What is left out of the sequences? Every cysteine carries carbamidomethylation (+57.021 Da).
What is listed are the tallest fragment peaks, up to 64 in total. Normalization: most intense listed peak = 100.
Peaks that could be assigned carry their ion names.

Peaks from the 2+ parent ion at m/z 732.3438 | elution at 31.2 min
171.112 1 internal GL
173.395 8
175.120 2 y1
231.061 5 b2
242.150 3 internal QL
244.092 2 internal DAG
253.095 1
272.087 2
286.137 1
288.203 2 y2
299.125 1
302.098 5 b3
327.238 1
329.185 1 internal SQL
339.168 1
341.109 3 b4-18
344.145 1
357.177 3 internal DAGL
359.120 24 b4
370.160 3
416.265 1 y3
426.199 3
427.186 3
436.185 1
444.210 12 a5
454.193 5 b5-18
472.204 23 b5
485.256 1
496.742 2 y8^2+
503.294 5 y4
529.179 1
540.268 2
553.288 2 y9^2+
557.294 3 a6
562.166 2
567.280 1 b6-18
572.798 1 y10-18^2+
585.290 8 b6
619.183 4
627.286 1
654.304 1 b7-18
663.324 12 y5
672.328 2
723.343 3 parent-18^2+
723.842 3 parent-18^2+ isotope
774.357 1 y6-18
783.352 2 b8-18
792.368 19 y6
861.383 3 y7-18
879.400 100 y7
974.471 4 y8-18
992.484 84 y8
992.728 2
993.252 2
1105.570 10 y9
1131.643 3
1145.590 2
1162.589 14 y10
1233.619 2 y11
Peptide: DDAGLLSECSQLR
Assignment confidence: 99%
Other contenders: none found
PTMs: only the fixed ones; Molecular formula: C58H98N18O24S; Error: +0.6 ppm; Explained intensity: 88%; Bond coverage: 11 of 12; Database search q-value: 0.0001; Taxon: Ferrimicrobium acidiphilum; Observed mass: 1462.673 Da; Order not shown by the fragments: none

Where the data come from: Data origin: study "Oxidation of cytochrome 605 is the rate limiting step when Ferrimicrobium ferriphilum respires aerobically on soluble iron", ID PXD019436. The sample material stems from Ferrimicrobium acidiphilum DSM 19497. The sample: run type: fraction series; strain: DSM 19497; material: cells; fraction: basic reverse phase fraction 05. The digest was prepared with trypsin. MS instrument: Orbitrap Fusion | fragmentation: HCD.